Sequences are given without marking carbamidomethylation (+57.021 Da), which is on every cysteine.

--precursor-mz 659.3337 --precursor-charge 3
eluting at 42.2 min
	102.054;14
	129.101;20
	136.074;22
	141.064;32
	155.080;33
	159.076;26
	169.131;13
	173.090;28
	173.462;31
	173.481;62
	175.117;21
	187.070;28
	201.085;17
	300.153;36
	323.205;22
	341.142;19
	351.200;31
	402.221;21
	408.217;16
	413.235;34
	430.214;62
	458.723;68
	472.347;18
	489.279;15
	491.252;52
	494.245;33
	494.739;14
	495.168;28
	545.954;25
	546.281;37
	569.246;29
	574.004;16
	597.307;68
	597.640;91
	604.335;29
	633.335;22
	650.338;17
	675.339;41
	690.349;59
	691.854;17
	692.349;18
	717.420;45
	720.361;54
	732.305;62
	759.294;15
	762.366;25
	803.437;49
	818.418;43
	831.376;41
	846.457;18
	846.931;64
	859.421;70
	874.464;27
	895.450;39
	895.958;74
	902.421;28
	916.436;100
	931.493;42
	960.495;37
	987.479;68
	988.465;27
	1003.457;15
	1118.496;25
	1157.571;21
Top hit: GEPGPVGPQGLAGPSGEEGKR
Match probability: 0.99
PTMs: none
Formula: C83H134N26O30
Monoisotopic mass: 1974.9759 Da
Cleavages seen: 13 of 20
From protein: Collagen alpha-1(I) chain (H4Q32_017025, A0ABQ8M7K3)
Protein positions: 430-450
Precursor neutral mass: 1974.979 Da
Stretches of unproven order: G1-E2, P5-V6, P8-Q9, G10-L11, G16-E17, E18-K20
Assigned peaks: 916.436 y9, 597.640 y19+++ isotope, 895.958 y19++ isotope, 859.421 y8, 458.723 y9++, 987.479 y10, 597.307 y19+++, 846.931 y18++, 430.214 y8++, 720.361 y15++, 818.418 y17++, 675.339 y6, 895.450 y19++, 494.245 y10++, 351.200 PGPV internal, 187.070 b2, 159.076 a2, 762.366 y7, 175.117 y1, 1157.571 y12, 341.142 b4, 692.349 y14++ isotope, 691.854 y14++, 489.279 y4, 102.054 imm(E)

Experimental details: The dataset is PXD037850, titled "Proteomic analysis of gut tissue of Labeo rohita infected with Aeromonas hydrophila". Source species: Labeo rohita. Sample details: material: intestine tissue; treatment: vehicle (PBS injection); time: 48 hours post infection. Proteins were cut into peptides with trypsin. Fragment spectra were generated by HCD and measured on Orbitrap Fusion.